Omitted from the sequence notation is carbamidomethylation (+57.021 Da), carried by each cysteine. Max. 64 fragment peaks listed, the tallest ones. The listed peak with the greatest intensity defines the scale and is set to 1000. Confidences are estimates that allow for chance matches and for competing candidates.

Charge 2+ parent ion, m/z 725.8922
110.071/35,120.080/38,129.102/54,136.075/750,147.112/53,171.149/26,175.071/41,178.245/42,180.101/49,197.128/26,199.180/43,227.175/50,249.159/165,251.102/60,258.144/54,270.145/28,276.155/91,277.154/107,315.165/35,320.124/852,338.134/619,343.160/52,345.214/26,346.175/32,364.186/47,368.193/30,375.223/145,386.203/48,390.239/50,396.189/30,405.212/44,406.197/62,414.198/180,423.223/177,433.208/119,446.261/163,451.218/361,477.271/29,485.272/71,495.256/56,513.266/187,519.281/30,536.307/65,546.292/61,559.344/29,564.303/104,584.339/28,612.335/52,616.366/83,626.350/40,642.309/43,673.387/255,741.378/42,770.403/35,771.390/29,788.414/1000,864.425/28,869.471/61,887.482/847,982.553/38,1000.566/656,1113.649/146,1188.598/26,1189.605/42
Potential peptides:
  SSYILVDGGLAVEK, 0.99
Modified residues: none
Theoretical neutral mass: 1449.7715 Da
Share of listed intensity explained: 85%
Bonds covered: 12 of 13
Observed mass: 1449.770 Da
Assignments: 147.11: y1; 276.16: y2; 375.22: y3; 446.26: y4; 559.34: y5; 616.37: y6; 673.39: y7; 788.41: y8; 887.48: y9; 1000.57: y10; 1113.65: y11; 175.07: b2; 338.13: b3; 451.22: b4; 564.30: b5; 129.10: y1-H2O; 258.14: y2-H2O; 770.40: y8-H2O; 771.39: y8-NH3; 869.47: y9-H2O; 982.55: y10-H2O; 320.12: b3-H2O; 433.21: b4-H2O; 546.29: b5-H2O; 423.22: a4; 536.31: a5; 199.18: internal-IL-CO; 227.18: internal-IL; 249.16: internal-YI-CO; 251.10: internal-SY; 277.15: internal-YI; 343.16: internal-DGGL; 346.18: internal-SYI-H2O; 364.19: internal-SYI; 390.24: internal-YIL; 477.27: internal-SYIL; 136.08: immonium Y

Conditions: The origin of the sample is Prevotella intermedia ATCC 25611 = DSM 20706. Experimental condition: strain: ATCC 25611. Proteins were proteolysed with trypsin. Note that the instrument was Orbitrap Fusion Lumos.